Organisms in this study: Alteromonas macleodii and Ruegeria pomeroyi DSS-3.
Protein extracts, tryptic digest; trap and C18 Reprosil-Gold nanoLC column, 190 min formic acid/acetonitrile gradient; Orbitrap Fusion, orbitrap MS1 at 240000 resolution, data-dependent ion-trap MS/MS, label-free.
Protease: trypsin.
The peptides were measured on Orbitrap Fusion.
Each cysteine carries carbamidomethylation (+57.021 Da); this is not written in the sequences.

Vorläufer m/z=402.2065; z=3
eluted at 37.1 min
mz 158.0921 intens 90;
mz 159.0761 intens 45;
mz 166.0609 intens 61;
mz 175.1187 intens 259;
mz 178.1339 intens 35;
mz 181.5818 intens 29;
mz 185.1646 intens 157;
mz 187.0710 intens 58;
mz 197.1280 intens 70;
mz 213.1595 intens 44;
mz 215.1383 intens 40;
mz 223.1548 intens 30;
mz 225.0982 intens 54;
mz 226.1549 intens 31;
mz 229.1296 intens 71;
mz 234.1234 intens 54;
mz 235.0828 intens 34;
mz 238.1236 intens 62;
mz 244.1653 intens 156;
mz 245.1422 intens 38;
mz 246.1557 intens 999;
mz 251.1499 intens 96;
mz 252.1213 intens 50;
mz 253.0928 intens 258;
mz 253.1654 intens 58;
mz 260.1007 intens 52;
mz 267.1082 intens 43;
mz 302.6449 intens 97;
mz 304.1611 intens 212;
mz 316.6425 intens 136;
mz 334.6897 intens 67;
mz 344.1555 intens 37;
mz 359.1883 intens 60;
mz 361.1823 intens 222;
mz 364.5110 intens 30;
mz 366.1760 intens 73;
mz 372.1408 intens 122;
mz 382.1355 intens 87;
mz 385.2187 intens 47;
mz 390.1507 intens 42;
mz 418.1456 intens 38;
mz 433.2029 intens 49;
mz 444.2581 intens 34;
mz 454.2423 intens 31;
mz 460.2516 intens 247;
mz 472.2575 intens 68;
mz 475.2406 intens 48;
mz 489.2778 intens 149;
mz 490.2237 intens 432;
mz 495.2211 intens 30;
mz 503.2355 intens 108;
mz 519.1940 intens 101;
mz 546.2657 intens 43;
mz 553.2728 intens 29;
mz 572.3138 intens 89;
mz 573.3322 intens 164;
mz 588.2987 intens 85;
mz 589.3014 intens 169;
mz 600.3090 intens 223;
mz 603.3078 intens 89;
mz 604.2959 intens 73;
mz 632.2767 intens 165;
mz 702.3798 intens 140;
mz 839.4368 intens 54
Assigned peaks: 158.0921 -> y1-NH3; 159.0761 -> internal DA-CO; 175.1187 -> y1; 185.1646 -> internal IV-CO; 187.0710 -> internal DA; 213.1595 -> internal IV; 223.1548 -> a2; 225.0982 -> internal HD-CO; 229.1296 -> y2-NH3; 246.1557 -> y2; 251.1499 -> b2; 252.1213 -> b4²⁺; 253.0928 -> internal HD; 267.1082 -> internal HE; 316.6425 -> b5²⁺; 344.1555 -> y3-NH3; 361.1823 -> y3; 364.5110 -> y9³⁺; 366.1760 -> b3; 382.1355 -> internal DHE; 390.1507 -> internal HDH; 460.2516 -> y4; 475.2406 -> a4; 495.2211 -> internal DHEI; 503.2355 -> b4; 519.1940 -> internal HDHE; 546.2657 -> y9²⁺; 573.3322 -> y5; 632.2767 -> b5; 702.3798 -> y6; 839.4368 -> y7
Best hit: LHDHEIVDAR - confident
Elemental formula: C51H81N17O17
Error: -1.6 ppm
Share of listed intensity explained: 58%
Backbone bonds with an ion: 9 of 9
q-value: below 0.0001
Protein: 3-mercaptopyruvate sulfurtransferase (SPO3719, Q5LM45)
Protein positions: 167-176
Precursor neutral mass: 1203.598 Da
Residues whose order the peaks leave open: none
Likely also present: LRDSQLGEER, 3+, precursor 401.54. Ions: 304.1611 -> y2; 385.2187 -> b3; 433.2029 -> y3; 490.2237 -> y4; 600.3090 -> b5; 603.3078 -> y5